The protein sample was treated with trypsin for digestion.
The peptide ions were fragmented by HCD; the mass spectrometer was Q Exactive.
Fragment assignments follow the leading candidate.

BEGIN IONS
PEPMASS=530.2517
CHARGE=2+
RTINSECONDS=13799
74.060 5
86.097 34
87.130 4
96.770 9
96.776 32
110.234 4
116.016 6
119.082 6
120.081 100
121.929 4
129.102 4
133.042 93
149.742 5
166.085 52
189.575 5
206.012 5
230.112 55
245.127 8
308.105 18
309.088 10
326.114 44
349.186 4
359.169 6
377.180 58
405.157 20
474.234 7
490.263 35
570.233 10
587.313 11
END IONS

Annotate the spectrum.
* 120.081 = immonium F
* 133.042 = immonium C(cam)
* 377.180 = b3
* 230.112 = b2
* 166.085 = y1
* 326.114 = y2
* 490.263 = b4
* 86.097 = immonium L/I
* 405.157 = internal-PFC(cam)
* 308.105 = y2-H2O
* 587.313 = b5
* 570.233 = y4
* 245.127 = internal-PF
* 359.169 = b3-H2O
* 74.060 = a1
* 349.186 = a3

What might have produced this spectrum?
TQFLPFC(cam)F
How sure: 0.99

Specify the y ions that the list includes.
y1, y2 and y4.

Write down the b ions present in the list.
b2, b3, b4 and b5.

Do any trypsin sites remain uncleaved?
Zero missed sites.